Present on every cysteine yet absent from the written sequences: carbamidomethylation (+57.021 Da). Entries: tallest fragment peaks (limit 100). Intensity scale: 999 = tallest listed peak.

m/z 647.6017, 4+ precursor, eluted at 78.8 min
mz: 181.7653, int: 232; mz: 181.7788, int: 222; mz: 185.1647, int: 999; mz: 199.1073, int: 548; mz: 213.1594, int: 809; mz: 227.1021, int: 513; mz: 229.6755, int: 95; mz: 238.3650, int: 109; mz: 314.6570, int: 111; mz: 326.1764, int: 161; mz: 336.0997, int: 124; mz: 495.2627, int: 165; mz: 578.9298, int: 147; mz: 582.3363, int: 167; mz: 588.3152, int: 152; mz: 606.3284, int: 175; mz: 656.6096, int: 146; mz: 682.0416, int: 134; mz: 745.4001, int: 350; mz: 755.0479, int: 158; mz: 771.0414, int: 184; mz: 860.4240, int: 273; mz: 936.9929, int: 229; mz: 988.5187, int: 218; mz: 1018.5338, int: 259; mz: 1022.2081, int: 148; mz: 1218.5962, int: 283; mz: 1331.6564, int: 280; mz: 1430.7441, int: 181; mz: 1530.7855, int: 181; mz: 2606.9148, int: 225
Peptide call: VLLPEYGGTKVVLDDKDYFLFR
Match probability: 90%
Monoisotopic mass: 2586.3734 Da | Precursor mass error: +1.7 ppm
Interpreted peaks: a2+ 185.16; b2+ 213.16; int PE-CO 199.11; int PE 227.10; y5+ 745.40; y10+ 1331.66; y6+ 860.42; y17++ 1018.53; y16++ 936.99; y7+ 988.52; y11+ 1430.74; y4+ 582.34

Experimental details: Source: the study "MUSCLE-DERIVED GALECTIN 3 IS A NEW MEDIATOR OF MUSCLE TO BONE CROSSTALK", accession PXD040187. The sample comes from Mus musculus. Peptides were generated by digestion with trypsin. Spectrometer: Q Exactive.